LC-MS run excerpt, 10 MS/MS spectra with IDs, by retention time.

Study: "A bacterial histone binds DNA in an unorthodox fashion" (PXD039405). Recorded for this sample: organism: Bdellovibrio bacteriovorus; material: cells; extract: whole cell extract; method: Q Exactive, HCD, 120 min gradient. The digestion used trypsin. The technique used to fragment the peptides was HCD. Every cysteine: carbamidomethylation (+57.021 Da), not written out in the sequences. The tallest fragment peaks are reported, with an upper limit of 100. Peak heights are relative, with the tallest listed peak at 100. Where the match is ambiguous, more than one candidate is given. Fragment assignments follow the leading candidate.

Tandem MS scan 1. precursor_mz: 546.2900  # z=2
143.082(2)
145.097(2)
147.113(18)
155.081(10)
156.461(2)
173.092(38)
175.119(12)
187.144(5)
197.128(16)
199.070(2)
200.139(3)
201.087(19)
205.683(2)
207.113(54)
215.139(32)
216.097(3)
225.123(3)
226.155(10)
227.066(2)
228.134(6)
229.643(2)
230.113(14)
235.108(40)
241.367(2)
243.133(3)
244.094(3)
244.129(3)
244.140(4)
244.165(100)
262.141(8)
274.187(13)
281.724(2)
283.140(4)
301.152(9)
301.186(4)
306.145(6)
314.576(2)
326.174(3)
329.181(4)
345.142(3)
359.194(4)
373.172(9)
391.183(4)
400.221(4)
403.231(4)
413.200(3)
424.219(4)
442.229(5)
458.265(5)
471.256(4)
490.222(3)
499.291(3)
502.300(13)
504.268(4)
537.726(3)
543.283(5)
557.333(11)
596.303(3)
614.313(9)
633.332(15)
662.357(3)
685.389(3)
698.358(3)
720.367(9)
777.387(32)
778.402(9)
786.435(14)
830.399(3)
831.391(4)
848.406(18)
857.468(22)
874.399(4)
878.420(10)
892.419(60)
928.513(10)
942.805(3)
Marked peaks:
| m/z | ion |
|---|---|
| 147.11 | y1 |
| 244.17 | y2 |
| 359.19 | y3 |
| 458.27 | y4 |
| 557.33 | y5 |
| 685.39 | y6 |
| 786.44 | y7 |
| 857.47 | y8 |
| 928.51 | y9 |
| 235.11 | b2 |
| 306.15 | b3 |
| 848.41 | b8 |
| 226.16 | y2-H2O |
| 830.40 | b8-H2O |
| 831.39 | b8-NH3 |
| 207.11 | a2 |
| 244.13 | internal AAT |
| 283.14 | internal ATQ-H2O |
| 301.15 | internal ATQ |
| 329.18 | internal TQV |
| 400.22 | internal ATQV |
| 442.23 | internal QVVD |
Ranked matches: {"YAATQVVDPK": "secure, 99%"}
Intensity explained: 44%; Residues the ladder does not order: none
Probably mixed in: AEDGSMVEVR, charge 2, m/z 546.75; its peaks: y1 175.12, b2 201.09, y2 274.19, y3 403.23, y4 502.30, y6 720.37, y8 892.42

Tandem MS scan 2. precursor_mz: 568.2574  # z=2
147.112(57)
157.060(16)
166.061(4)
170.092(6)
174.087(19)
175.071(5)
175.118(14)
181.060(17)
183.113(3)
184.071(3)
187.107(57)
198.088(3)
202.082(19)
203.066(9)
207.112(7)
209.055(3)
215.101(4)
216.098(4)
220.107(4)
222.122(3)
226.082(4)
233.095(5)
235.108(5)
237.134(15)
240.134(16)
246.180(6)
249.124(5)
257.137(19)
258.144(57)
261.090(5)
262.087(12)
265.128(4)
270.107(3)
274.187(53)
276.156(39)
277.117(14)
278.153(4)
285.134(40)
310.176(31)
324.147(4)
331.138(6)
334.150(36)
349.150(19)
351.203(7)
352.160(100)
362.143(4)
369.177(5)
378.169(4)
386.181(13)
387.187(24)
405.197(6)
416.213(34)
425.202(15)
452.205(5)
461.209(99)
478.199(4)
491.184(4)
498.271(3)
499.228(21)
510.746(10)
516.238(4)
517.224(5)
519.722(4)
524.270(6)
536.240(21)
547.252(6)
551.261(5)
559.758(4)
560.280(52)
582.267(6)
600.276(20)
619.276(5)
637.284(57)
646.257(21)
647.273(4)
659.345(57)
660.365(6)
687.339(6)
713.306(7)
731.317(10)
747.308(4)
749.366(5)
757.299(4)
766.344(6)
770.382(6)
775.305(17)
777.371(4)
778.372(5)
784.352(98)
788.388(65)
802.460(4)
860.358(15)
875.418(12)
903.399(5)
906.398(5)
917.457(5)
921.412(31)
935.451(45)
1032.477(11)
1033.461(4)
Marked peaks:
| m/z | ion |
|---|---|
| 147.11 | y1 |
| 276.16 | y2 |
| 405.20 | y3 |
| 536.24 | y4 |
| 637.28 | y5 |
| 784.35 | y6 |
| 921.41 | y7 |
| 461.21 | y7²⁺ |
| 510.75 | y8²⁺ |
| 215.10 | b2 |
| 352.16 | b3 |
| 499.23 | b4 |
| 600.28 | b5 |
| 731.32 | b6 |
| 860.36 | b7 |
| 258.14 | y2-H2O |
| 387.19 | y3-H2O |
| 619.28 | y5-H2O |
| 766.34 | y6-H2O |
| 903.40 | y7-H2O |
| 452.21 | y7-H2O²⁺ |
| 334.15 | b3-H2O |
| 582.27 | b5-H2O |
| 713.31 | b6-H2O |
| 187.11 | a2 |
| 233.10 | internal TM |
| 237.13 | internal VH |
| 249.12 | internal FT |
| 257.14 | internal HF-CO |
| 261.09 | internal ME |
| 285.13 | internal HF |
| 386.18 | internal HFT |
| 517.22 | internal HFTM |
Ranked matches: {"DVHFTMEEK": "secure, 99%"}
Intensity explained: 54%; Residues the ladder does not order: none

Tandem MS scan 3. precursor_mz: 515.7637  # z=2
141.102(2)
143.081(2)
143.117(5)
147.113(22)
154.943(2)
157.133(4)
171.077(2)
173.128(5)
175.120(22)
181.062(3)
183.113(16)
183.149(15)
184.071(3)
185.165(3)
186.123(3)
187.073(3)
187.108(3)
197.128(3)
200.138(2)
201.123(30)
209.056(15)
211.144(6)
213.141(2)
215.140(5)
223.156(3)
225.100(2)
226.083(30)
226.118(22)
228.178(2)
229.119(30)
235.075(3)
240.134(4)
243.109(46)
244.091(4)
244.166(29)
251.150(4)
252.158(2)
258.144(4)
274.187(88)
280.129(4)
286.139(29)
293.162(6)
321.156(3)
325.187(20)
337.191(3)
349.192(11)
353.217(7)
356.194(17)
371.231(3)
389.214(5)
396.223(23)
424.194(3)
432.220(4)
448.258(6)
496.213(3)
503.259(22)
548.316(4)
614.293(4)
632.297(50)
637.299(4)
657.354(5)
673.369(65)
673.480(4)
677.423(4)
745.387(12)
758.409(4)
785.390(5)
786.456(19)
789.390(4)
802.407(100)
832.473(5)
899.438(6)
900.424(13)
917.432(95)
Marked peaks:
| m/z | ion |
|---|---|
| 175.12 | y1 |
| 274.19 | y2 |
| 389.21 | y3 |
| 503.26 | y4 |
| 632.30 | y5 |
| 745.39 | y6 |
| 802.41 | y7 |
| 917.43 | y8 |
| 229.12 | b2 |
| 286.14 | b3 |
| 614.29 | y5-H2O |
| 785.39 | y7-NH3 |
| 201.12 | a2 |
| 258.14 | a3 |
| 226.08 | internal EN-H2O |
| 244.09 | internal EN |
Ranked matches: {"IDGLENDVR": "secure, 99%"}
Intensity explained: 52%; Residues the ladder does not order: none

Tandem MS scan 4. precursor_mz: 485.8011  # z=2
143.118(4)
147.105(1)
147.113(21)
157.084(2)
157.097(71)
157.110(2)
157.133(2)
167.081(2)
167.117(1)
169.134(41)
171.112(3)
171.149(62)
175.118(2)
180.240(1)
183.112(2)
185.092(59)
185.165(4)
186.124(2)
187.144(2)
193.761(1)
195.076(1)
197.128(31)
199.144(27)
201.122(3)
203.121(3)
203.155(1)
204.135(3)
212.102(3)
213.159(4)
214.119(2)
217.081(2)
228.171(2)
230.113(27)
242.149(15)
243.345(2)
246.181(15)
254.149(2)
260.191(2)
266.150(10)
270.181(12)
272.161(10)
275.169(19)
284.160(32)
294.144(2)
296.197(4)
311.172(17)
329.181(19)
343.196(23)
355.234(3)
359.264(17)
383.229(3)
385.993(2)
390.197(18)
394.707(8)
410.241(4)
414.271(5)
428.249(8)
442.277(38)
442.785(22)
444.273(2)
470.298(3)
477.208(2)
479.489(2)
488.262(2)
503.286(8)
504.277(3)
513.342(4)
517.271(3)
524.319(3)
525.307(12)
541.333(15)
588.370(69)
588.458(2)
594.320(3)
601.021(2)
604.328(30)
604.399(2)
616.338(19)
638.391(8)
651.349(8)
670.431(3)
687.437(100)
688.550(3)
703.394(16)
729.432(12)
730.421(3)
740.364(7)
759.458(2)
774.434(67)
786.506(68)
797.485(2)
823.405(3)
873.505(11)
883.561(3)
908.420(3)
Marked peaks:
| m/z | ion |
|---|---|
| 147.11 | y1 |
| 246.18 | y2 |
| 359.26 | y3 |
| 588.37 | y5 |
| 687.44 | y6 |
| 786.51 | y7 |
| 883.56 | y8 |
| 185.09 | b2 |
| 284.16 | b3 |
| 383.23 | b4 |
| 228.17 | y2-H2O |
| 470.30 | y4-NH3 |
| 167.08 | b2-H2O |
| 266.15 | b3-H2O |
| 594.32 | b6-H2O |
| 157.10 | a2 |
| 355.23 | a4 |
| 169.13 | internal PV-CO |
| 183.11 | internal VT-H2O |
| 185.17 | internal IV-CO |
| 197.13 | internal PV |
| 201.12 | internal VT |
| 212.10 | internal TQ-H2O |
| 213.16 | internal IV |
| 230.11 | internal TQ |
| 242.15 | internal QI |
| 296.20 | internal PVV |
| 311.17 | internal VTQ-H2O |
| 329.18 | internal VTQ |
| 343.20 | internal TQI |
| 428.25 | internal VVTQ |
| 638.39 | internal PVVTQI |
Ranked matches: {"SPVVTQIVK": "secure, 99%"}
Intensity explained: 57%; Residues the ladder does not order: T5-Q6
Probably mixed in: VVAVTIDAGK, charge 2, m/z 486.79; its peaks: b2 199.14, y2 204.14, b3 270.18, y3 275.17, y4 390.20, y6 604.33, y7 703.39, y8 774.43, y9 873.51

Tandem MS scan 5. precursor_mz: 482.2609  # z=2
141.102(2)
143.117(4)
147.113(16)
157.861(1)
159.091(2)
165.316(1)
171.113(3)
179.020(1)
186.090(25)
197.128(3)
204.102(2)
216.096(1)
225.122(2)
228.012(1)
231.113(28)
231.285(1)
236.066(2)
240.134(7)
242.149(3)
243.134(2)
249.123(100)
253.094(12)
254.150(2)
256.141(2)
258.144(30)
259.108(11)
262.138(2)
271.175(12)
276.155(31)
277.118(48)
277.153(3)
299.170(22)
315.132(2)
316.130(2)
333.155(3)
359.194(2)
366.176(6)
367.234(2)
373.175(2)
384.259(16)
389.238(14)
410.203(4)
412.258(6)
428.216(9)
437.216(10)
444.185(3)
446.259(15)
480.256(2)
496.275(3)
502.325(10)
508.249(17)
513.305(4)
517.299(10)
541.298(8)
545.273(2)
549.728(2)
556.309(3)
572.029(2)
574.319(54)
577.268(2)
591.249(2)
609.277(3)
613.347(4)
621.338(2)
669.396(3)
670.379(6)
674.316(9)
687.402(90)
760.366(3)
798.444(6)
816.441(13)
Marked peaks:
| m/z | ion |
|---|---|
| 147.11 | y1 |
| 276.16 | y2 |
| 389.24 | y3 |
| 446.26 | y4 |
| 517.30 | y5 |
| 574.32 | y6 |
| 687.40 | y7 |
| 816.44 | y8 |
| 277.12 | b2 |
| 258.14 | y2-H2O |
| 556.31 | y6-H2O |
| 669.40 | y7-H2O |
| 670.38 | y7-NH3 |
| 259.11 | b2-H2O |
| 249.12 | a2 |
| 143.12 | internal LG-CO |
| 171.11 | internal LG |
| 225.12 | internal EL-H2O |
| 242.15 | internal LGA |
| 243.13 | internal EL |
| 299.17 | internal LGAG |
Ranked matches: {"FELGAGIEK": "secure, 99%"}
Intensity explained: 65%; Residues the ladder does not order: none
Probably mixed in: DHLAALSQWM[+15.9949]EK, charge 3, m/z 482.23; its peaks: b2 253.09, b3 366.18, b4 437.22, b5 508.25, b6 621.34

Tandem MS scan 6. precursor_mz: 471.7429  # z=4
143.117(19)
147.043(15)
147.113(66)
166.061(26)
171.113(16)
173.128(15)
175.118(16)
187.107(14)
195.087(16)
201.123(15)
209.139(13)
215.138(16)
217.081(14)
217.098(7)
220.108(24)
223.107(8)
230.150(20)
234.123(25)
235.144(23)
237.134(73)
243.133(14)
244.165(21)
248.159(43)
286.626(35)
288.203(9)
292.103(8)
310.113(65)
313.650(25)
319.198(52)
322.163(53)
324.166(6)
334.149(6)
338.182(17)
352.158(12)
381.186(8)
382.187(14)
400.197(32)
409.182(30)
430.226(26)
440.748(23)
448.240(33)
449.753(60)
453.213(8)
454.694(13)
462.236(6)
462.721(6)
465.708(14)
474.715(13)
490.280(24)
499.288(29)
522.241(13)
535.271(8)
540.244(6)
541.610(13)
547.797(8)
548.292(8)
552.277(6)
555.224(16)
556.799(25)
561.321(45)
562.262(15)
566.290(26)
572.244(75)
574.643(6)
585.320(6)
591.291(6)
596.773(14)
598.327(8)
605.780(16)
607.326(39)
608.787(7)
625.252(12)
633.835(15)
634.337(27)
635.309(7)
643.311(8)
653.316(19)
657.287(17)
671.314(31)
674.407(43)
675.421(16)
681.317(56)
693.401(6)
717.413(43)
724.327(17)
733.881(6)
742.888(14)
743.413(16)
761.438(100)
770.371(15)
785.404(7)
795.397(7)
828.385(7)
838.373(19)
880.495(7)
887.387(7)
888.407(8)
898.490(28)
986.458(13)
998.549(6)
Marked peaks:
| m/z | ion |
|---|---|
| 147.11 | y1 |
| 248.16 | y2 |
| 319.20 | y3 |
| 448.24 | y4 |
| 561.32 | y5 |
| 674.41 | y6 |
| 761.44 | y7 |
| 898.49 | y8 |
| 449.75 | y8²⁺ |
| 499.29 | y9²⁺ |
| 556.80 | y10²⁺ |
| 607.33 | y11²⁺ |
| 742.89 | y14²⁺ |
| 400.20 | b3 |
| 572.24 | b5 |
| 286.63 | b5²⁺ |
| 671.31 | b6 |
| 887.39 | b8 |
| 986.46 | b9 |
| 562.26 | b10²⁺ |
| 605.78 | b11²⁺ |
| 230.15 | y2-H2O |
| 430.23 | y4-H2O |
| 880.50 | y8-H2O |
| 440.75 | y8-H2O²⁺ |
| 490.28 | y9-H2O²⁺ |
| 547.80 | y10-H2O²⁺ |
| 548.29 | y10-NH3²⁺ |
| 733.88 | y14-H2O²⁺ |
| 382.19 | b3-H2O |
| 220.11 | b4-H2O²⁺ |
| 596.77 | b11-H2O²⁺ |
| 235.14 | a2 |
| 173.13 | internal VT-CO |
| 195.09 | internal HG |
| 201.12 | internal VT |
| 209.14 | internal VH-CO |
| 215.14 | internal LE-CO |
| 217.08 | internal TD |
| 237.13 | internal VH |
| 243.13 | internal LE |
| 310.11 | internal HGD |
| 324.17 | internal VHS |
| 338.18 | internal HSL |
| 352.16 | internal DVH |
| 409.18 | internal VHGD |
Ranked matches: {"YVHGDVTDVHSLLEATK": "secure, 99%"}
Intensity explained: 62%; Residues the ladder does not order: Y1-H3, G4-D5

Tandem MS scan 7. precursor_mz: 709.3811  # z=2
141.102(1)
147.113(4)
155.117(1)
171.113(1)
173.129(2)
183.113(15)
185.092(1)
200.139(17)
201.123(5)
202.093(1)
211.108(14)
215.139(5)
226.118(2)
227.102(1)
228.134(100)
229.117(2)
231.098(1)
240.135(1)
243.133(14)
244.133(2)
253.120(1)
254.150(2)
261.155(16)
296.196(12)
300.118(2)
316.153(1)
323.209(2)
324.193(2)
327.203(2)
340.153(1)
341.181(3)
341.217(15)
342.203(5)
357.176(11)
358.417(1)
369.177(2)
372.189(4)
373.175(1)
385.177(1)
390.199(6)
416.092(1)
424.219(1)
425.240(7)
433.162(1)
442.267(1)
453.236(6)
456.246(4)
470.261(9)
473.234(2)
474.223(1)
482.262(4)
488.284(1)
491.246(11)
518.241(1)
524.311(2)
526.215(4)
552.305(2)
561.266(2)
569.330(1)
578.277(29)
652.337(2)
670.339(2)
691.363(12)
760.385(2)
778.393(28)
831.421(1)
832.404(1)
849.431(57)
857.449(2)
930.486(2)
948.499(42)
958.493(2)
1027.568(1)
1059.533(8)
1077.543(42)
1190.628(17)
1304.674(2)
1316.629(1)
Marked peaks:
| m/z | ion |
|---|---|
| 147.11 | y1 |
| 261.16 | y2 |
| 390.20 | y3 |
| 491.25 | y4 |
| 578.28 | y5 |
| 691.36 | y6 |
| 778.39 | y7 |
| 849.43 | y8 |
| 948.50 | y9 |
| 1077.54 | y10 |
| 1190.63 | y11 |
| 1304.67 | y12 |
| 228.13 | b2 |
| 341.22 | b3 |
| 470.26 | b4 |
| 569.33 | b5 |
| 372.19 | y3-H2O |
| 373.18 | y3-NH3 |
| 473.23 | y4-H2O |
| 474.22 | y4-NH3 |
| 760.39 | y7-H2O |
| 831.42 | y8-H2O |
| 832.40 | y8-NH3 |
| 930.49 | y9-H2O |
| 1059.53 | y10-H2O |
| 211.11 | b2-NH3 |
| 323.21 | b3-H2O |
| 324.19 | b3-NH3 |
| 453.24 | b4-NH3 |
| 552.31 | b5-NH3 |
| 200.14 | a2 |
| 442.27 | a4 |
| 171.11 | internal VA |
| 173.13 | internal SI-CO |
| 183.11 | internal SI-H2O |
| 201.12 | internal SI |
| 215.14 | internal IE-CO |
| 229.12 | internal EV |
| 231.10 | internal TE |
| 243.13 | internal IE |
| 342.20 | internal IEV |
| 357.18 | internal NIE |
| 456.25 | internal NIEV |
Ranked matches: {"LNIEVASISTENK": "secure, 99%"}
Intensity explained: 87%; Residues the ladder does not order: none

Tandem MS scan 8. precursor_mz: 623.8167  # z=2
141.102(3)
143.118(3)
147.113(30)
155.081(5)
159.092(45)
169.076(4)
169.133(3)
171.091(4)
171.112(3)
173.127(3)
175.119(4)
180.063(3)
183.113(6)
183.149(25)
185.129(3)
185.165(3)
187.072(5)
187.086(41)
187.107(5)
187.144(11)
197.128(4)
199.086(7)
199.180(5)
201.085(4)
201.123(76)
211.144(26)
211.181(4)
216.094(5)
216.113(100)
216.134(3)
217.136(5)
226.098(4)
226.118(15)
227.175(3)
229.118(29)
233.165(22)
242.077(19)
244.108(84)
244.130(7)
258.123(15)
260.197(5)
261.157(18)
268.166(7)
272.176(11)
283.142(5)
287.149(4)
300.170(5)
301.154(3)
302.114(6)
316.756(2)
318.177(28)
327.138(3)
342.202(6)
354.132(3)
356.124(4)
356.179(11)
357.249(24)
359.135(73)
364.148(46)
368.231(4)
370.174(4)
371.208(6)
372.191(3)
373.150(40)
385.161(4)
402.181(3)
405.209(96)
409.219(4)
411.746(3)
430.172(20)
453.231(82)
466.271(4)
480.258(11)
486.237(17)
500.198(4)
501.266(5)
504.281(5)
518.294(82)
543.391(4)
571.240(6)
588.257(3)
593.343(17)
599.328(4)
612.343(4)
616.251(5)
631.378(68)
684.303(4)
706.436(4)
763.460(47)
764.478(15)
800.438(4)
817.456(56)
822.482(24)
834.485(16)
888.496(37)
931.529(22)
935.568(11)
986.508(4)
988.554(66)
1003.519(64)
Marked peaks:
| m/z | ion |
|---|---|
| 147.11 | y1 |
| 261.16 | y2 |
| 318.18 | y3 |
| 405.21 | y4 |
| 518.29 | y5 |
| 631.38 | y6 |
| 817.46 | y7 |
| 888.50 | y8 |
| 1003.52 | y9 |
| 244.11 | b2 |
| 359.14 | b3 |
| 430.17 | b4 |
| 616.25 | b5 |
| 244.13 | y2-NH3 |
| 301.15 | y3-NH3 |
| 501.27 | y5-NH3 |
| 800.44 | y7-NH3 |
| 226.10 | b2-H2O |
| 216.11 | a2 |
| 588.26 | a5 |
| 173.13 | internal LS-CO |
| 183.11 | internal LS-H2O |
| 187.07 | internal DA |
| 199.18 | internal IL-CO |
| 201.12 | internal LS |
| 227.18 | internal IL |
| 258.12 | internal AW |
| 272.18 | internal WI-CO |
| 300.17 | internal WI |
| 302.11 | internal WD |
| 371.21 | internal AWI |
| 372.19 | internal LSGN |
| 373.15 | internal WDA |
| 486.24 | internal DAWI |
| 159.09 | W immonium |
Ranked matches: {"GWDAWILSGNK": "secure, 99%"}
Intensity explained: 58%; Residues the ladder does not order: G1-W2

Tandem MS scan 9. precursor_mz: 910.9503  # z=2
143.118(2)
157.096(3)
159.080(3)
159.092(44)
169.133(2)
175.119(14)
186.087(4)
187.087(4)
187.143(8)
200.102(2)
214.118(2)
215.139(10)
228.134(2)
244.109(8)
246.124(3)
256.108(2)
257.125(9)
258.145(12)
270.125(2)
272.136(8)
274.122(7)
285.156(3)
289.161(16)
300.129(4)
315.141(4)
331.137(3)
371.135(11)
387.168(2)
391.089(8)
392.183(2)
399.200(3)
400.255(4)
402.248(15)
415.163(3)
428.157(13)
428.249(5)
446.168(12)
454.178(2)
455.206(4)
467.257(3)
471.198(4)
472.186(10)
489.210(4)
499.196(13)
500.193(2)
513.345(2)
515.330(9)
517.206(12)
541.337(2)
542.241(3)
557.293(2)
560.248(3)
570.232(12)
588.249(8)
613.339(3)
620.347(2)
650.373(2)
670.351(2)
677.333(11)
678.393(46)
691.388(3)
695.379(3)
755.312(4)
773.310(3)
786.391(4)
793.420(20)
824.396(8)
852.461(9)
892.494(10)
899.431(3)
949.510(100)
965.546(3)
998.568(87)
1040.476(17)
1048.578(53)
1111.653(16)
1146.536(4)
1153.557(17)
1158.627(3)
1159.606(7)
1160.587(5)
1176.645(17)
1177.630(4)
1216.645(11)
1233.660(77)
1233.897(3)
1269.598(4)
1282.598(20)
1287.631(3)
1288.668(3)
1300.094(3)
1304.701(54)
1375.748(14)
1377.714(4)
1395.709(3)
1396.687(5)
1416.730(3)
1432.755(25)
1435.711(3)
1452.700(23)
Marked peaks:
| m/z | ion |
|---|---|
| 175.12 | y1 |
| 289.16 | y2 |
| 402.25 | y3 |
| 515.33 | y4 |
| 678.39 | y5 |
| 793.42 | y6 |
| 892.49 | y7 |
| 949.51 | y8 |
| 1048.58 | y9 |
| 1176.65 | y10 |
| 1233.66 | y11 |
| 1304.70 | y12 |
| 1375.75 | y13 |
| 1432.76 | y14 |
| 446.17 | b4 |
| 517.21 | b5 |
| 588.25 | b6 |
| 773.31 | b8 |
| 272.14 | y2-NH3 |
| 1158.63 | y10-H2O |
| 1159.61 | y10-NH3 |
| 1216.65 | y11-NH3 |
| 371.14 | b3-H2O |
| 428.16 | b4-H2O |
| 499.20 | b5-H2O |
| 570.23 | b6-H2O |
| 755.31 | b8-H2O |
| 489.21 | a5 |
| 560.25 | a6 |
| 157.10 | internal VG |
| 186.09 | internal GQ |
| 200.10 | internal GAA |
| 228.13 | internal QV |
| 244.11 | internal WG |
| 257.13 | internal AGQ |
| 285.16 | internal GQV |
| 392.18 | internal DYL |
| 159.09 | W immonium |
Ranked matches: {"DSWGAAGQVGVDYLINR": "secure, 99%"}
Intensity explained: 62%; Residues the ladder does not order: D1-W3

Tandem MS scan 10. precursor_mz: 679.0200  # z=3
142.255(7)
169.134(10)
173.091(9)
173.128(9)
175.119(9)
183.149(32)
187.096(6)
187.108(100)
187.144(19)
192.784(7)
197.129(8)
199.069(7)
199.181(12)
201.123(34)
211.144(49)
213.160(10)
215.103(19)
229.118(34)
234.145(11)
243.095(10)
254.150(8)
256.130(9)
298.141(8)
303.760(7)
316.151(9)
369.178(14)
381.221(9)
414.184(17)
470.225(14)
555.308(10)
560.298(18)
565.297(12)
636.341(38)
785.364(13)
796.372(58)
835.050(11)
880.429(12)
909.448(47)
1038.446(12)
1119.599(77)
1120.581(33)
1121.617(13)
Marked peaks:
| m/z | ion |
|---|---|
| 234.15 | y2 |
| 565.30 | y5 |
| 636.34 | y6 |
| 796.37 | y7 |
| 909.45 | y8 |
| 1119.60 | y10 |
| 560.30 | y10²⁺ |
| 215.10 | b2 |
| 316.15 | b3 |
| 298.14 | b3-H2O |
| 369.18 | b4-H2O |
| 470.23 | b5-H2O |
| 785.36 | b8-H2O |
| 187.11 | a2 |
| 173.09 | internal TA |
| 173.13 | internal VT-CO |
| 183.15 | internal LP-CO |
| 201.12 | internal VT |
| 211.14 | internal LP |
| 229.12 | internal VE |
Ranked matches: {"DVTATVESLPLICASIMSK": "probable, 90%"}
Intensity explained: 71%; Residues the ladder does not order: D1-V2, A4-L9, P10-L11, S15-M17, S18-K19